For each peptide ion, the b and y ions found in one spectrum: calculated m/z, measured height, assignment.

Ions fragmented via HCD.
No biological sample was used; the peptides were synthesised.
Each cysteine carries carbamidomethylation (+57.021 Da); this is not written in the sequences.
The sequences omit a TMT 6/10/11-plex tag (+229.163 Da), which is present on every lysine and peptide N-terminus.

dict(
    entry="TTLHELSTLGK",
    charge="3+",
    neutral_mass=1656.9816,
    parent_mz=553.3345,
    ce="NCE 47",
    data=[
    (331.22, 11, "b_1"),
    (341.71, 36, "b_4^2"),
    (376.28, 17, "y_1"),
    (406.23, 22, "b_5^2"),
    (432.27, 55, "b_2"),
    (433.30, 38, "y_2"),
    (462.77, 2, "b_6^2"),
    (545.35, 100, "b_3"),
    (647.43, 6, "y_4"),
    (682.41, 7, "b_4"),
    (734.46, 7, "y_5"),
    (811.45, 2, "b_5")
]
)

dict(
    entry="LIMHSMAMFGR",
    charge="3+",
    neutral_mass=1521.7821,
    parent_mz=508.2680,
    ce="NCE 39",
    data=[
    (175.12, 18, "y_1"),
    (232.14, 4, "y_2"),
    (343.25, 37, "b_1"),
    (362.72, 22, "b_4^2"),
    (379.21, 9, "y_3"),
    (406.24, 21, "b_5^2"),
    (456.34, 84, "b_2"),
    (468.71, 3, "y_8^2"),
    (471.76, 4, "b_6^2"),
    (507.28, 6, "b_7^2"),
    (510.25, 17, "y_4"),
    (581.29, 42, "y_5"),
    (587.38, 100, "b_3"),
    (712.33, 27, "y_6"),
    (724.44, 2, "b_4"),
    (799.36, 47, "y_7"),
    (936.42, 4, "y_8")
]
)

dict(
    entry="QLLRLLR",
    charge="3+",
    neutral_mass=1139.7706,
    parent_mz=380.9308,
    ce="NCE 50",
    data=[
    (175.12, 71, "y_1"),
    (279.20, 1, "y_4^2"),
    (288.20, 15, "y_2"),
    (335.74, 1, "y_5^2"),
    (358.23, 100, "b_1"),
    (370.75, 2, "b_4^2"),
    (401.29, 15, "y_3"),
    (427.29, 2, "b_5^2"),
    (471.31, 18, "b_2"),
    (584.40, 4, "b_3")
]
)

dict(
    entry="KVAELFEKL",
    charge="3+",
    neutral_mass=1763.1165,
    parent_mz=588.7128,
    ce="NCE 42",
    data=[
    (132.10, 1, "y_1"),
    (294.22, 31, "b_1^2"),
    (343.75, 28, "b_2^2"),
    (379.27, 37, "b_3^2"),
    (443.79, 100, "b_4^2"),
    (489.36, 31, "y_2"),
    (500.33, 36, "b_5^2"),
    (573.87, 17, "b_6^2"),
    (587.43, 12, "b_1"),
    (618.40, 22, "y_3"),
    (638.39, 15, "b_7^2"),
    (686.50, 5, "b_2"),
    (757.53, 5, "b_3"),
    (765.47, 23, "y_4"),
    (878.55, 10, "y_5"),
    (886.58, 14, "b_4"),
    (999.66, 7, "b_5"),
    (1007.60, 5, "y_6"),
    (1078.63, 7, "y_7"),
    (1146.73, 4, "b_6"),
    (1177.70, 4, "y_8"),
    (1275.77, 4, "b_7")
]
)